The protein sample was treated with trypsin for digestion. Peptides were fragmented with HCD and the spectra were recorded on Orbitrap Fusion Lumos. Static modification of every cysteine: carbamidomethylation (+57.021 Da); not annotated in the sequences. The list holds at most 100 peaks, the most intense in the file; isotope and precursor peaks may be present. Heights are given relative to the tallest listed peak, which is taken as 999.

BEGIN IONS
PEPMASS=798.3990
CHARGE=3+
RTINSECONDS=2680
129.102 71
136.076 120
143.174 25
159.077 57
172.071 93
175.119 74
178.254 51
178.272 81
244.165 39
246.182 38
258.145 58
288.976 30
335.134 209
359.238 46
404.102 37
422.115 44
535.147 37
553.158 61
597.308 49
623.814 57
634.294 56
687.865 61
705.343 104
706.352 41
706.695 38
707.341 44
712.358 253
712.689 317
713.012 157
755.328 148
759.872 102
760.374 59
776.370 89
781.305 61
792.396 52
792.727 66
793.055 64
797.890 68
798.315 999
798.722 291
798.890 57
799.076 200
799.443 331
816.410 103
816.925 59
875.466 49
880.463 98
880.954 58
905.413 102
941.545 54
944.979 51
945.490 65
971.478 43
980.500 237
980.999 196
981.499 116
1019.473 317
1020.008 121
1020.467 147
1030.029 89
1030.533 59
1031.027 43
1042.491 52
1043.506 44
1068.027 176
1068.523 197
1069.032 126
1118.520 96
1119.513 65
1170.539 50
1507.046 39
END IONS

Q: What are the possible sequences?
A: GNYVAEKISGQKVNEAACDIAR - confident

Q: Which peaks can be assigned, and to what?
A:
136.076	immonium Y
172.071	b2
175.119	y1
258.145	internal-EK
335.134	b3
359.238	y3
623.814	y11²⁺
634.294	b6
687.865	b13²⁺
705.343	y6
706.352	y6 13C
707.341	y13-H2O²⁺
759.872	y14²⁺
760.374	y14²⁺ 13C
776.370	y7
792.396	p-H2O³⁺
792.727	p-H2O³⁺ 13C
793.055	p-H2O³⁺ 13C2
816.410	y15²⁺
875.466	b8
880.463	b17²⁺
905.413	y8
944.979	y17²⁺
971.478	y18-H2O²⁺
980.500	y18²⁺
980.999	y18²⁺ 13C
981.499	y18²⁺ 13C2
1019.473	y9
1020.467	y9 13C
1030.029	y19²⁺
1030.533	y19²⁺ 13C
1031.027	y19²⁺ 13C2
1118.520	y10

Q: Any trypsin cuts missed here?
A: Missed sites: 2, after K7 and K12.

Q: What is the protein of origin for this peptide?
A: Betaine--homocysteine S-methyltransferase 1 (Bhmt, O35490), residues 87 to 108; the same sequence is also encoded elsewhere (other genes: 1).

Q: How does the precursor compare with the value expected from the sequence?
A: Error in ppm: -2.2 (calculated m/z 798.4008).

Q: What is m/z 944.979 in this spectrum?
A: m/z 944.979 corresponds to y17²⁺, i.e. the last 17 residues (EKISGQKVNEAACDIAR), charge 2+.